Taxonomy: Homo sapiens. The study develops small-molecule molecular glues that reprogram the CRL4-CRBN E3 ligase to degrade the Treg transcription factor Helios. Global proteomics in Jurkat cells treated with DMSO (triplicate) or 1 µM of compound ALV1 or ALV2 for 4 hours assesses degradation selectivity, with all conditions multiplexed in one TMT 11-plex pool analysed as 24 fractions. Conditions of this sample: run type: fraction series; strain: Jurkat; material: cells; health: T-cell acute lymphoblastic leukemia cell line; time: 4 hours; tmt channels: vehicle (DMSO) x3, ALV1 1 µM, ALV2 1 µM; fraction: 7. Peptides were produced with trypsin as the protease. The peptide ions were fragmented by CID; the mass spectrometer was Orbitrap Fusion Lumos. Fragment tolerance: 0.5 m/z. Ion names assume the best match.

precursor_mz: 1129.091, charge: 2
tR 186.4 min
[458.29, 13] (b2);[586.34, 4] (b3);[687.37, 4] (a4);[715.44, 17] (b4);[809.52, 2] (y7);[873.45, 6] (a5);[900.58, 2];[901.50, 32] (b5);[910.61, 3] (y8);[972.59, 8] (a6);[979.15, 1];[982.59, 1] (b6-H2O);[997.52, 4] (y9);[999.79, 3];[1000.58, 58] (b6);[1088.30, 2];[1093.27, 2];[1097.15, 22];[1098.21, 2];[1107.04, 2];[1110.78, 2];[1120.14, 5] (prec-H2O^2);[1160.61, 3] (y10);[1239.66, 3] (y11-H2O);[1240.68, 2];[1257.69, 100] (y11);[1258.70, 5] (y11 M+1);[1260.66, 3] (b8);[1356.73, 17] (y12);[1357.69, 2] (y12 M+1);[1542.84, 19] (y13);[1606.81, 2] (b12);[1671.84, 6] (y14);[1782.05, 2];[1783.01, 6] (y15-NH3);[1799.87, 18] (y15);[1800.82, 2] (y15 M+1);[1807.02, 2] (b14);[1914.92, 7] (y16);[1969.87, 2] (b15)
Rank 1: (+229.16)-LDQEWVPYSTSASLYIR - almost certain, 99%
Mods: a TMT 6/10/11-plex tag on the N-terminus
Chemical formula: C101[13C]4H158N23[15N]O31
Monoisotopic mass: 2256.1629 Da
Matched intensity: 90%
Backbone bonds with an ion: 13 of 16
Precursor neutral mass: 2256.167 Da
Order not shown by the fragments: S11-A12, S13-L14, I16-R17